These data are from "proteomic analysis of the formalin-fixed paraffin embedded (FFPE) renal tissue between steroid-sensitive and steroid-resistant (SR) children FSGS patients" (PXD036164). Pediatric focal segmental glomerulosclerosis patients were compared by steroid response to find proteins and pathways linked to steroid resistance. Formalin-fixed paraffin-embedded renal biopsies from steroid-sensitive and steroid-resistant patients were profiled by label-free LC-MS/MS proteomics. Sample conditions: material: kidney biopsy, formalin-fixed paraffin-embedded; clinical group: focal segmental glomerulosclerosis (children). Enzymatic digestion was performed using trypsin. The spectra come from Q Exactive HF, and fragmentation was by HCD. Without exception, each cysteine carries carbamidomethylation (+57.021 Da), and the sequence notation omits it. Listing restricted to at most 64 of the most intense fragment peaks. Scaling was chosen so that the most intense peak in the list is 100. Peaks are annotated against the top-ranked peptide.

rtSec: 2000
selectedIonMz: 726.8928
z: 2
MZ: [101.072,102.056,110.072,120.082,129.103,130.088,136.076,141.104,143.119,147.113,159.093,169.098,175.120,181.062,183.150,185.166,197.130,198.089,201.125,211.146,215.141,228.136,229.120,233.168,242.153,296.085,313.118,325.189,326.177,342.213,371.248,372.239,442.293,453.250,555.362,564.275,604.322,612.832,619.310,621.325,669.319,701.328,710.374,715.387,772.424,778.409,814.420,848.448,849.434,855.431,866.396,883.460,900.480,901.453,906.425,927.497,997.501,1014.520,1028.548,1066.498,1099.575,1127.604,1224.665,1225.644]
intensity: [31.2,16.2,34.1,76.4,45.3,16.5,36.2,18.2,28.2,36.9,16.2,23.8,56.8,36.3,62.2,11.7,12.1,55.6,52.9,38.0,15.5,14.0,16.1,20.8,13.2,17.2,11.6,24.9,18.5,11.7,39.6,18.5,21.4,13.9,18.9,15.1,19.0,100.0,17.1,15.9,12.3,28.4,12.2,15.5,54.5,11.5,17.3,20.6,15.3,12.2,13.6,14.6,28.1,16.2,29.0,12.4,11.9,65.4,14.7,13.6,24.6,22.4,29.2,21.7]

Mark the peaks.
101.072 = immonium Q, 175.120 = y1, 201.125 = a2, 229.120 = b2, 325.189 = internal PLN, 326.177 = b3, 371.248 = y3, 453.250 = internal PLNQ, 555.362 = y5, 604.322 = y11-NH3++, 612.832 = y11++, 715.387 = y6, 772.424 = y7, 883.460 = y8-NH3, 900.480 = y8, 997.501 = y9-NH3, 1014.520 = y9, 1127.604 = y10, 1224.665 = y11

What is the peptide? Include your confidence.
DIPLNQGCLAPVR (99%)

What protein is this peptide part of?
5-oxoprolinase (OPLAH, O14841), residues 1046 to 1058.

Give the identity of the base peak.
The peak at m/z 612.832 is y11++: the last 11 residues (PLNQGCLAPVR), charge 2+.

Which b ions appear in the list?
b2 and b3.